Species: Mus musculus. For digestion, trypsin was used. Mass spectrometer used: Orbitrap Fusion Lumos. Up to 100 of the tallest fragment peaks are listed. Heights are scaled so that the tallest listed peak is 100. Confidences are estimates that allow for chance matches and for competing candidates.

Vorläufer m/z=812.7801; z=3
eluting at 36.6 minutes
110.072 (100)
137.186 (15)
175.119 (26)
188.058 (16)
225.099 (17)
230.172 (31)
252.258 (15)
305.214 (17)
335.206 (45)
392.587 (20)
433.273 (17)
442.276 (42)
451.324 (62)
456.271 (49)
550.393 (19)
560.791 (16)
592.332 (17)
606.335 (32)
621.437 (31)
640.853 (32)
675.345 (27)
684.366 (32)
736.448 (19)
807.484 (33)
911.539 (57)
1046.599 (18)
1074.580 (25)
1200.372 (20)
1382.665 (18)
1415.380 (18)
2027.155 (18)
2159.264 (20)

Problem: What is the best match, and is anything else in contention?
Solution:
1. [+304.2071]-HLNLEYHSSMIADAVK[+304.2071] (confidence 0.99)

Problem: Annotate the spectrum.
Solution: 110.07 immonium H | 451.32 y1 | 911.54 b5 | 456.27 b5^2 | 335.21 b3^2 | 442.28 b1 | 807.48 y5 | 684.37 b9-H2O^2 | 606.34 b7^2 | 640.85 b8-H2O^2 | 621.44 y3 | 1074.58 b6 | 736.45 y4 | 550.39 y2 | 1046.60 a6 | 225.10 int HS

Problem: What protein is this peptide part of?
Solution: Isocitrate dehydrogenase [NAD] subunit, mitochondrial (Idh3b, Q91VA7), residues 334 to 349.

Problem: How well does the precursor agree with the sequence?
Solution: m/z (calc) = 812.7782; error = +2.3 ppm.